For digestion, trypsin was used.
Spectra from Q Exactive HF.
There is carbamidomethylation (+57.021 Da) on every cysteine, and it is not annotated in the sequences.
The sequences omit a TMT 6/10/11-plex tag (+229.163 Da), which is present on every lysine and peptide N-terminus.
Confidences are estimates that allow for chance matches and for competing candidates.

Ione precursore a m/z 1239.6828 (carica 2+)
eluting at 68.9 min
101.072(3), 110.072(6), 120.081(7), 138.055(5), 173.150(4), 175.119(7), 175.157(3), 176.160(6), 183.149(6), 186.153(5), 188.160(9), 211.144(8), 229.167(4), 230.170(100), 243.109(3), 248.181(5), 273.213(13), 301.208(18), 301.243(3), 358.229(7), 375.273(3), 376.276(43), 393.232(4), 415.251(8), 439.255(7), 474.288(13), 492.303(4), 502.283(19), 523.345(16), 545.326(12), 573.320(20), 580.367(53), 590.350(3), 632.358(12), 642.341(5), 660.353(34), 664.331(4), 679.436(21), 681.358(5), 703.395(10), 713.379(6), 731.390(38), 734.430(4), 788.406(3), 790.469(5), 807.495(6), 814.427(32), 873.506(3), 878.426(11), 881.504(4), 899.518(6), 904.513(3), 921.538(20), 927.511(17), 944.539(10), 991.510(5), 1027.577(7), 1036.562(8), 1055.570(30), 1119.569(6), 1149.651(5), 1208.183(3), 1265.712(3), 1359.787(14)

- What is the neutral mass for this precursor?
  2477.351 Da, which is the difference m/z − 1.00728 multiplied by 2.

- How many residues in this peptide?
  The peptide is 20 residues long.

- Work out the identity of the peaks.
  376.276 y1 +K; 523.345 y2 +F; 580.367 y3 +G; 679.436 y4 +V; 807.495 y5 +Q; 921.538 y6 +N; 1036.562 y7 +D; 1149.651 y8 +L; 1359.787 y10 +PL; 301.208 b1 +A; 358.229 b2 +G; 415.251 b3 +G; 502.283 b4 +S; 573.320 b5 +A; 660.353 b6 +S; 731.390 b7 +A; 878.426 b8 +M[+15.9949]; 991.510 b9 +L; 1119.569 b10 +Q; 790.469 y5-NH3; 904.513 y6-NH3; 642.341 b6-H2O; 713.379 b7-H2O; 814.427 b8-CH4SO; 927.511 b9-CH4SO; 1055.570 b10-CH4SO; 1265.712 b12-CH4SO; 273.213 a1; 474.288 a4; 545.326 a5; 632.358 a6; 703.395 a7; 183.149 internal PL-CO; 211.144 internal PL; 243.109 internal NQ; 439.255 internal PLLD; 681.358 internal PLLDNQ; 101.072 imm. Q; 120.081 imm. F; 230.170 whole tag

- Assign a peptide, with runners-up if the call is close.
  AGGSASAM[+15.9949]LQPLLDNQVGFK (99%)

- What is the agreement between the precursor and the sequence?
  Referenced to the computed m/z of 1239.6750, the error is +6.3 ppm.